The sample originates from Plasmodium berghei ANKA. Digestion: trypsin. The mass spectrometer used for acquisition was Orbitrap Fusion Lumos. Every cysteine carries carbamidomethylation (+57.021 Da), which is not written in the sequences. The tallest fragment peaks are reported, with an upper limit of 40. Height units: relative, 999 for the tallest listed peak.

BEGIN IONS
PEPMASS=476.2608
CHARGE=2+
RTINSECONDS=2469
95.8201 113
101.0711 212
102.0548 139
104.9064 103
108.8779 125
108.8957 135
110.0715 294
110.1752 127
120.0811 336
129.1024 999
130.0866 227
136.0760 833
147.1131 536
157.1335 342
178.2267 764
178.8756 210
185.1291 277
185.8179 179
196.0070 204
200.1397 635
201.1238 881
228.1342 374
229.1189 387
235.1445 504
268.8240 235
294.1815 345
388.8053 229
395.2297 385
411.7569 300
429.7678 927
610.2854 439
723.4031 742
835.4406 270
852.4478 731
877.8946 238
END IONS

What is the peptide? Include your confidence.
1. VESQITFK: confident

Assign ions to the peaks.
147.1131 y1, 294.1815 y2, 395.2297 y3, 723.4031 y6, 852.4478 y7, 229.1189 b2, 129.1024 y1-H2O, 130.0866 y1-NH3, 201.1238 a2, 101.0711 immonium Q, 102.0548 immonium E, 120.0811 immonium F

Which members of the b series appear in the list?
b2.